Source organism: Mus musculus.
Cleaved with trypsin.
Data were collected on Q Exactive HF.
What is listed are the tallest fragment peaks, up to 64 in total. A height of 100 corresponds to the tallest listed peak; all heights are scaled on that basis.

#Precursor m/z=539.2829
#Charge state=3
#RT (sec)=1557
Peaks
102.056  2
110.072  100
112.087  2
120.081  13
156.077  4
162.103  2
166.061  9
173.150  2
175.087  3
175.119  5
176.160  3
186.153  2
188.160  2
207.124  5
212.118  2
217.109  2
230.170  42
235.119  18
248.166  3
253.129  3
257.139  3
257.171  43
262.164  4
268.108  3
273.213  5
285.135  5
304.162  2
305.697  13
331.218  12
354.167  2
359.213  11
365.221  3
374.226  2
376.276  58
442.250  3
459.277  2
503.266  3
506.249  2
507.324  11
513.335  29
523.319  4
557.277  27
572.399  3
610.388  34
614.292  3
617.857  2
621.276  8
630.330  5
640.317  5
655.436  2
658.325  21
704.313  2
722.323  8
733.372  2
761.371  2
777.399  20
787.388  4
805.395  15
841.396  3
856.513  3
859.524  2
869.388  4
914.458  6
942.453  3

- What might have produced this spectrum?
  (tmt)-EM(ox)DTFHPHK(tmt)
Est. probability: 99%

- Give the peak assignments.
  immonium H 110.072; y1 376.276; y2++ 257.171; tag ion 230.170; y3 610.388; y2 513.335; b3-CH4SO 557.277; b4-CH4SO 658.325; int. HP 235.119; b5-CH4SO 805.395; y3++ 305.697; immonium F 120.081; a1 331.218; b1 359.213; b3 621.276; b4 722.323; int. FH 285.135; int. HP-CO 207.124; b5 869.388; b2-CH4SO 442.250; int. FH-CO 257.139; a5 841.396; b6-CH4SO 942.453; immonium E 102.056; y4++ 374.226; b4-H2O 704.313; b2 506.249

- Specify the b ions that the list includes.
  b1, b2, b3, b4 and b5.